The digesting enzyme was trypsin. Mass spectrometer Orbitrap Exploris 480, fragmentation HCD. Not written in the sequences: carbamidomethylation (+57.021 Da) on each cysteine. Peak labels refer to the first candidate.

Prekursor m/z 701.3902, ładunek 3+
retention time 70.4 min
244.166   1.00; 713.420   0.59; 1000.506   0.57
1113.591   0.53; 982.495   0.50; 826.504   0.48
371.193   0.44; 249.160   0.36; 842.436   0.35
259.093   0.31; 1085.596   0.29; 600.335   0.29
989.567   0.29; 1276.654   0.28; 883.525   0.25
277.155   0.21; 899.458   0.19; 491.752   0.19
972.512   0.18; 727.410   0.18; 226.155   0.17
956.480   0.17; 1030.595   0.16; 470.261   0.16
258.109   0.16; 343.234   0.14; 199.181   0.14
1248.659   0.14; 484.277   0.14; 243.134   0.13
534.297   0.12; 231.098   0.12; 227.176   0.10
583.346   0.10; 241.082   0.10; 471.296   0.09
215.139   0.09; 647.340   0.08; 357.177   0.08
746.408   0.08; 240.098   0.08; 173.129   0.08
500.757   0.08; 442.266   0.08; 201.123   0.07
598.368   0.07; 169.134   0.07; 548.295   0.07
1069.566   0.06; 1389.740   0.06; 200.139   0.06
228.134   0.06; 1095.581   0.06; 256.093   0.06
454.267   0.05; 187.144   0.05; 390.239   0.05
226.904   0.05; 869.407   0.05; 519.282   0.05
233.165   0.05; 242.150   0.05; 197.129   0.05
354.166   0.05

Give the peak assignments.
{"y2": 244.166, "y6": 713.420, "b9": 1000.506, "b10": 1113.591, "b9-H2O": 982.495, "y7": 826.504, "int IEQ": 371.193, "int LY-CO": 249.160, "b7": 842.436, "a10": 1085.596, "y5": 600.335, "y8": 989.567, "b11": 1276.654, "int LY": 277.155, "b8": 899.458, "b9-H2O++": 491.752, "a9": 972.512, "b6": 727.410, "y2-H2O": 226.155, "int IEQV": 470.261, "int EQ": 258.109, "y3": 343.234, "int II-CO": 199.181, "a11": 1248.659, "int IIEQ": 484.277, "int LE": 243.134, "int II": 227.176, "y4": 471.296, "int TL": 215.139, "int EQV": 357.177, "int EQ-H2O": 240.098, "int SL-CO": 173.129, "b9++": 500.757, "int SL": 201.123, "b5": 598.368, "int VP-CO": 169.134, "b10-H2O++": 548.295, "b12": 1389.740, "int QV-CO": 200.139, "int QV": 228.134, "b10-H2O": 1095.581, "y4-NH3": 454.267, "int TL-CO": 187.144, "int LYI": 390.239, "int YIIE": 519.282, "b2": 242.150, "int VP": 197.129}

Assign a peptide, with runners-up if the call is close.
1. LQRSLEDGTLYIIEQVPK (prob. 99%)

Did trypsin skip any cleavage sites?
The chain stayed uncut after R3, which makes 1.